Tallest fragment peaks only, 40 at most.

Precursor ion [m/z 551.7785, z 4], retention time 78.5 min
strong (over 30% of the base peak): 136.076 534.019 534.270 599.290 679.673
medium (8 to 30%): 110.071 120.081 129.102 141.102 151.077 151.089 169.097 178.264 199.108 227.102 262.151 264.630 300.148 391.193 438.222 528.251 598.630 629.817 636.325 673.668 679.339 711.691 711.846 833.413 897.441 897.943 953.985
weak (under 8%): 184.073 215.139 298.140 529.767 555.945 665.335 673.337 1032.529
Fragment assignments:
110.07  imm H
120.08  imm F
136.08  imm Y
141.10  a2
151.09  b2-H2O
169.10  b2
199.11  int PE-CO
227.10  int PE
262.15  y2
264.63  y4(2+)
298.14  b3
300.15  y5(2+)
391.19  y3
438.22  y7(2+)
528.25  y4
534.02  y18(4+)
534.27  y18(4+)+i
555.95  y14(3+)
598.63  y15(3+)
599.29  y5
636.33  y16(3+)
665.34  b12(2+)
679.34  y17(3+)
679.67  y17(3+)+i
711.69  y18(3+)
833.41  y14(2+)
897.44  y15(2+)
897.94  y15(2+)+i
953.99  y16(2+)
Best hit: APELQAVRMFADYLAHESR [99%]
Mods: none | Elemental formula: C97H150N28O29S | Calculated monoisotopic mass: 2203.0844 Da | Error: +0.2 ppm | Matched intensity: 85% | Backbone bonds with an ion: 10 of 18 | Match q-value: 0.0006 | Protein: Coatomer subunit epsilon (COPE, O14579) | Protein positions: 78-96 | Species: Homo sapiens | Order taken from the database: A6-D12, Y13-L14, S18-R19

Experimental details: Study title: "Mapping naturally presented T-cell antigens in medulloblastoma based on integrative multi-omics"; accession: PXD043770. Organism of origin: Homo sapiens. Experimental condition: material: brain tumor tissue; clinical group: medulloblastoma; extract: HLA class II immunoprecipitation (Tü39 and L243). The spectra come from peptides that were not subjected to protease digestion. Instrument: Orbitrap Fusion Lumos; fragmentation: HCD.